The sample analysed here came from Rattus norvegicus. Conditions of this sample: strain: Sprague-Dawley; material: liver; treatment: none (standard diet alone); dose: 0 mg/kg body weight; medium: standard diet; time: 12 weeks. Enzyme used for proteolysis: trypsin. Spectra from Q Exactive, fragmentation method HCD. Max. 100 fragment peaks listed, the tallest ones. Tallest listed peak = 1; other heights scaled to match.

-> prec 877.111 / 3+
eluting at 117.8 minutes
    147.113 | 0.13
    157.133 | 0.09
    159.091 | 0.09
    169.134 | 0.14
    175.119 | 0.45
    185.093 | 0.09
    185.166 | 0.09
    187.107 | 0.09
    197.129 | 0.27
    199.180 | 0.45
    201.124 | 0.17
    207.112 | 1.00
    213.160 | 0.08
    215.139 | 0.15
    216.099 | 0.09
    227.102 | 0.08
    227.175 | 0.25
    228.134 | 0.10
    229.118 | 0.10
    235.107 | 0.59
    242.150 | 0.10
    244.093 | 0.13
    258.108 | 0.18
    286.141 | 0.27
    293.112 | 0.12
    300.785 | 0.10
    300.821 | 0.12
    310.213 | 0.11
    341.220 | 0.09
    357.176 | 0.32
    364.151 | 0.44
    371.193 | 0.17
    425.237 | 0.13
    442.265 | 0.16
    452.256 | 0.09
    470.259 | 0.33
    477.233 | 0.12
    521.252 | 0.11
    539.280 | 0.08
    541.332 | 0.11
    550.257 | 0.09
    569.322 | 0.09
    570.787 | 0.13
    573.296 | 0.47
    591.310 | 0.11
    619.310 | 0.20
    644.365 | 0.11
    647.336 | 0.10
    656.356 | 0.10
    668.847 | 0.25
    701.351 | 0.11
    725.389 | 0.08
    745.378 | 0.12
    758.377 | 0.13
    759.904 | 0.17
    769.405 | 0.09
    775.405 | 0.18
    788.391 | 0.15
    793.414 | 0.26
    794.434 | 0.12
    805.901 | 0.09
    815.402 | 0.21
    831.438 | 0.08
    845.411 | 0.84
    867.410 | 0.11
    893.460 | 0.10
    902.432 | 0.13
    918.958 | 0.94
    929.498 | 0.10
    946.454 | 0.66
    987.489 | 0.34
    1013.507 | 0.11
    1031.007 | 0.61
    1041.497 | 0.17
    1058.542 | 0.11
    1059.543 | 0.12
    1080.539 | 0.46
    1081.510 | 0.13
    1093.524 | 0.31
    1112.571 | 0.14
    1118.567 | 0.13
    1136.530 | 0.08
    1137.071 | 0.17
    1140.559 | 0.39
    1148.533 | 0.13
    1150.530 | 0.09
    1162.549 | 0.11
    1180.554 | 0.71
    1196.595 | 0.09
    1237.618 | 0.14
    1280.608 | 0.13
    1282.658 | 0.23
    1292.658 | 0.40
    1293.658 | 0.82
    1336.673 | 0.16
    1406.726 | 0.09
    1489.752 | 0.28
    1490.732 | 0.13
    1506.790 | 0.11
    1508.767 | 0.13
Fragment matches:
mz,ion
175.119,y1
573.296,y5
701.351,y6
788.391,y7
845.411,y8
946.454,y9
1093.524,y10
1180.554,y11
1293.658,y12
647.336,y12²⁺
1489.752,y14
745.378,y14²⁺
918.958,y17²⁺
987.489,y18²⁺
1031.007,y19²⁺
1080.539,y20²⁺
1137.071,y21²⁺
286.141,b3
357.176,b4
470.259,b5
569.322,b6
656.356,b7
793.414,b8
1041.497,b10
521.252,b10²⁺
1140.559,b11
570.787,b11²⁺
1237.618,b12
619.310,b12²⁺
1336.673,b13
668.847,b13²⁺
725.389,b14²⁺
1162.549,y11-H2O
452.256,b5-H2O
775.405,b8-H2O
759.904,b15-H2O²⁺
442.265,a5
541.332,a6
1013.507,a10
1112.571,a11
169.134,int. VP-CO
185.166,int. LV-CO
187.107,int. VS
197.129,int. VP
201.124,int. IS
207.112,int. SF-CO
213.160,int. LV
216.099,int. SQ
235.107,int. SF
258.108,int. GEA
310.213,int. PVI
371.193,int. GEAL
Best hit: VGEALVSHPEVPVISFTGSQPTAER with a sodium ion in place of a proton (+21.982 Da); the site is not settled (0.90)
Neutral mass: 2628.311 Da